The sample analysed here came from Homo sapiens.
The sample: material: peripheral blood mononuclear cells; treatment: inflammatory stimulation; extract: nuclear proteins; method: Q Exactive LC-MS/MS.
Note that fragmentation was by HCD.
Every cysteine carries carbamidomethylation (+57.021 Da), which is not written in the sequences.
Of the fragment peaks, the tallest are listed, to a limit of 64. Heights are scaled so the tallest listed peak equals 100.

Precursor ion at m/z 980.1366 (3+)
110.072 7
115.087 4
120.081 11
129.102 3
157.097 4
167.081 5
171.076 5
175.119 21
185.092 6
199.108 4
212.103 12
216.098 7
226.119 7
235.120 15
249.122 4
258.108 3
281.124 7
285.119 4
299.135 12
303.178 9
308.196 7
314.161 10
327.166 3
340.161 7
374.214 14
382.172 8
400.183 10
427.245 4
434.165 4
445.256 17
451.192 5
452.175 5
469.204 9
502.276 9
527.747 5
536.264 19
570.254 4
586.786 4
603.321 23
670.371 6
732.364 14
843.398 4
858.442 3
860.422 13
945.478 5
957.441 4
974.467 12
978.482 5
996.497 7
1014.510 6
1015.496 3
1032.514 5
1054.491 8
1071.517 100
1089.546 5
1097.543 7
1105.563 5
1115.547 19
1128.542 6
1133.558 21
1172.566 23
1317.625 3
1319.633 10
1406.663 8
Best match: HPPLPQTSSSTPSNTSFTPNQETQAQR (prob. 99%)
Modified residues: none | Elemental formula: C123H192N38O46 | Monoisotopic mass: 2937.3853 Da | Explained intensity: 88% | Bond coverage: 19 of 26 | Precursor neutral mass: 2937.388 Da
What each peak is:
immonium H: 110.072
immonium F: 120.081
int. PS-CO: 157.097
int. PS-H2O: 167.081
y1: 175.119
int. PS: 185.092
int. TP: 199.108
int. PN: 212.103
int. NT: 216.098
int. PQ: 226.119
b2: 235.120
int. FT: 249.122
int. QE: 258.108
int. PSN-H2O: 281.124
int. PSN: 299.135
y2: 303.178
int. PPL: 308.196
b3-H2O: 314.161
int. PQT: 327.166
int. PNQ: 340.161
y3: 374.214
int. TPSN: 400.183
b4-H2O: 427.245
b4: 445.256
int. PNQE: 469.204
y4: 502.276
y9-NH3 2+: 527.747
y9 2+: 536.264
int. PNQET: 570.254
y10 2+: 586.786
y5: 603.321
b6: 670.371
y6: 732.364
y7-NH3: 843.398
b8: 858.442
y7: 860.422
b9: 945.478
y8-NH3: 957.441
y8: 974.467
b10-H2O: 1014.510
b10: 1032.514
y9-NH3: 1054.491
y9: 1071.517
a11: 1105.563
b11-H2O: 1115.547
b11: 1133.558
y10: 1172.566
y11: 1319.633
y12: 1406.663